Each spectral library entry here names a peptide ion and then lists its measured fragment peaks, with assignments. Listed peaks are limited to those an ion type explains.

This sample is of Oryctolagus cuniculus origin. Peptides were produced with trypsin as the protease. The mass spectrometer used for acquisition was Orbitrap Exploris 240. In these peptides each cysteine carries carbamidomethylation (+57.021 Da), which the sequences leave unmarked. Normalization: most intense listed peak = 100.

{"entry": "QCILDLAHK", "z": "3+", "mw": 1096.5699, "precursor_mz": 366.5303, "peakList": [[110.07, 100, "imm H"], [129.10, 65, "y1-H2O"], [130.09, 41, "y1-NH3"], [147.11, 66, "y1"], [266.16, 25, "y2-H2O"], [271.09, 27, "b2-H2O"], [272.07, 33, "b2-NH3"], [284.17, 50, "y2"], [289.10, 19, "b2"], [322.19, 16, "LAH internal"], [355.21, 38, "y3"], [384.17, 24, "b3-H2O"], [385.16, 15, "b3-NH3"], [402.18, 13, "b3"], [468.29, 20, "y4"], [583.32, 40, "y5"], [612.28, 14, "b5-H2O"], [696.40, 16, "y6"]]}
P(correct): 99%

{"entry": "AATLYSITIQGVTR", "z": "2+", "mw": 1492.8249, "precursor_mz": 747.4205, "peakList": [[115.09, 14, "a2"], [136.08, 65, "imm Y"], [143.08, 15, "b2"], [158.09, 7, "y1-NH3"], [173.13, 8, "SI-CO internal"], [175.12, 33, "y1"], [187.14, 24, "TL-CO internal"], [197.13, 11, "TL-H2O internal"], [201.12, 14, "SI internal"], [215.14, 20, "TL internal"], [226.12, 43, "b3-H2O"], [244.13, 43, "b3"], [276.17, 8, "y2"], [339.20, 18, "b4-H2O"], [357.22, 8, "b4"], [432.26, 14, "y4"], [560.32, 21, "y5"], [673.40, 22, "y6"], [774.45, 64, "y7"], [887.54, 33, "y8"], [974.56, 100, "y9"], [1137.63, 77, "y10"], [1250.73, 8, "y11"]]}
P(correct): 99%

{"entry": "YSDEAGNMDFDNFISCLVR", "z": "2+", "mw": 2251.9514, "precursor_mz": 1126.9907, "peakList": [[120.08, 49, "imm F"], [136.08, 100, "imm Y"], [175.12, 70, "y1"], [201.09, 19, "EA internal"], [203.07, 19, "SD internal"], [245.08, 16, "DE internal"], [251.10, 14, "b2"], [274.19, 18, "y2"], [314.10, 17, "SDE-H2O internal"], [316.11, 34, "DEA internal"], [332.11, 23, "SDE internal"], [348.12, 14, "b3-H2O"], [366.13, 19, "b3"], [403.15, 17, "SDEA internal"], [547.30, 18, "y4"], [634.33, 95, "y5"], [747.42, 36, "y6"], [894.49, 31, "y7"], [1008.53, 61, "y8"], [1123.56, 46, "y9"], [1270.62, 52, "y10"], [1385.66, 75, "y11"], [1516.69, 42, "y12"], [1630.74, 24, "y13"], [1687.78, 38, "y14"], [1758.78, 18, "y15"]]}
P(correct): 90%